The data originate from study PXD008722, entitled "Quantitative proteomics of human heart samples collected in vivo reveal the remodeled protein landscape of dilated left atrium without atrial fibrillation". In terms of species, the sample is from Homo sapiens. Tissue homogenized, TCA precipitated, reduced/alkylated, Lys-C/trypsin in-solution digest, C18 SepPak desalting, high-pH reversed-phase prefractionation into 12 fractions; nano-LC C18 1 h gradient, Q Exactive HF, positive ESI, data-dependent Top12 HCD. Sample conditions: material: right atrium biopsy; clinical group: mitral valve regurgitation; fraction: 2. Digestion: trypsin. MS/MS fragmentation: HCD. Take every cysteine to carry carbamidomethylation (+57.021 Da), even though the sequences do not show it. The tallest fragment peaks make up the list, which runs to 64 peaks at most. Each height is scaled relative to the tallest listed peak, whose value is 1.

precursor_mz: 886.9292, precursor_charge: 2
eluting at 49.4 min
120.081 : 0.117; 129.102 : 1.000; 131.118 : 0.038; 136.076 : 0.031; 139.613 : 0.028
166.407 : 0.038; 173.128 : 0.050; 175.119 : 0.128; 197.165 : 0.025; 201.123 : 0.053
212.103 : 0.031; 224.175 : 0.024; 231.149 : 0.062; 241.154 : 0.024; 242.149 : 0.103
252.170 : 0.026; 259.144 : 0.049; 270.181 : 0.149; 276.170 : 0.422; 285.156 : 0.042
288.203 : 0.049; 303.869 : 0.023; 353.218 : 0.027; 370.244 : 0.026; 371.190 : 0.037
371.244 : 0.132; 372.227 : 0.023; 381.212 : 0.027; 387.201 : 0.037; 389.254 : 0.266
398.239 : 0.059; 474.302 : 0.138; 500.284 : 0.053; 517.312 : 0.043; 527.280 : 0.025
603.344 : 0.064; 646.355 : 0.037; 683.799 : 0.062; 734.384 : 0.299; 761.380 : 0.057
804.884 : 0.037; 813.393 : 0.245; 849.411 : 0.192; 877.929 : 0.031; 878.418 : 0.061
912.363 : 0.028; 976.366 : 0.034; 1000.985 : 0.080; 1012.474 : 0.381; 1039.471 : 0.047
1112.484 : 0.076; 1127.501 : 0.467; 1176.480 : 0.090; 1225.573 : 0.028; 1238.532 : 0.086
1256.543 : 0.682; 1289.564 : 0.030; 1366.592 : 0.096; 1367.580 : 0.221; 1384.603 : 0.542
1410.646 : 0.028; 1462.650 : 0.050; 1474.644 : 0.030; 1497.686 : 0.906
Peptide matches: {"FKLQEDYDMESVLR": 0.99}
Calculated mass: 1771.8451 Da
Matched intensity: 73%
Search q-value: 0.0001
Protein: Serpin B9 (SERPINB9, P50453)
Protein positions: 272-285
Observed mass: 1771.844 Da
Matched peaks: 120.081 immonium F, 136.076 immonium Y, 175.119 y1, 242.149 LQ internal, 259.144 b2-NH3, 276.170 b2, 288.203 y2, 370.244 y3-NH3, 371.190 LQE internal, 371.244 b3-H2O, 372.227 b3-NH3, 389.254 b3, 474.302 y4, 500.284 b4-NH3, 517.312 b4, 603.344 y5, 646.355 b5, 683.799 y11-H2O++, 734.384 y6, 761.380 b6, 804.884 y13-NH3++, 813.393 y13++, 849.411 y7, 877.929 parent-H2O++, 878.418 parent-NH3++, 1012.474 y8, 1039.471 b8, 1127.501 y9, 1238.532 y10-H2O, 1256.543 y10, 1366.592 y11-H2O, 1367.580 y11-NH3, 1384.603 y11, 1497.686 y12